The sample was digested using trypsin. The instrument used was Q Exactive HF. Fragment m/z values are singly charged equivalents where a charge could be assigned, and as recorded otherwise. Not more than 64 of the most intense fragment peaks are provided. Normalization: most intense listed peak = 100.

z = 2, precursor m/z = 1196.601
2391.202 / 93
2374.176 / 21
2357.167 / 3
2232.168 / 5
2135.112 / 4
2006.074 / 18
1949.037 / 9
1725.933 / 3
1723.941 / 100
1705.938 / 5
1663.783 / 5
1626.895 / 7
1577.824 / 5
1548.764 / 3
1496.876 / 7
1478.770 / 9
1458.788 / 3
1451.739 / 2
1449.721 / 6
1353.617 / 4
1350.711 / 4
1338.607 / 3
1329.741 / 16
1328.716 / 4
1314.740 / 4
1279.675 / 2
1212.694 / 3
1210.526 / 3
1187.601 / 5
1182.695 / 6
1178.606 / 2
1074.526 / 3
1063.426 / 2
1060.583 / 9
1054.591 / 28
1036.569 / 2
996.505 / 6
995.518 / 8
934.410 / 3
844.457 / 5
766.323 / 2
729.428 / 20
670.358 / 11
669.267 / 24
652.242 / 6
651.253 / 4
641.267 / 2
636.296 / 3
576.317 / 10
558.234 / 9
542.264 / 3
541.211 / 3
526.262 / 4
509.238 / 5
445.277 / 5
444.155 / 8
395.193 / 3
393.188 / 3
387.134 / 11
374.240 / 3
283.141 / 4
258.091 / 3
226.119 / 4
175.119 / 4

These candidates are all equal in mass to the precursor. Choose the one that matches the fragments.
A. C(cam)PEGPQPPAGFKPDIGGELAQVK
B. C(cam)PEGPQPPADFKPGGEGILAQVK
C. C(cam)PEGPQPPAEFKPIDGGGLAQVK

Option: C; peptide: C(cam)PEGPQPPAEFKPIDGGGLAQVK.

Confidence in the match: confident, 99%
Annotation:
* 374.240 = y3 +QVK
* 445.277 = y4 +A
* 729.428 = y8
* 844.457 = y9 +D
* 1054.591 = y11 +PI
* 1182.695 = y12 +K
* 1329.741 = y13 +F
* 1458.788 = y14 +E
* 1626.895 = y16 +PA
* 1723.941 = y17 +P
* 1949.037 = y19 +PQ
* 2006.074 = y20 +G
* 2135.112 = y21 +E
* 2232.168 = y22 +P
* 258.091 = b2 +C(cam)P
* 387.134 = b3 +E
* 444.155 = b4 +G
* 541.211 = b5 +P
* 669.267 = b6 +Q
* 766.323 = b7 +P
* 934.410 = b9 +PA
* 1210.526 = b11 +EF
* 1338.607 = b12 +K
* 1548.764 = b14 +PI
* 1663.783 = b15 +D
* 1705.938 = y17-H2O
* 651.253 = b6-H2O
* 652.242 = b6-NH3
* 1187.601 = parent-H2O^2+
* 226.119 = internal PQ
* 283.141 = internal GPQ
* 395.193 = internal PPAE
* 509.238 = internal PEGPQ
* 542.264 = internal PPAEF
* 670.358 = internal PPAEFK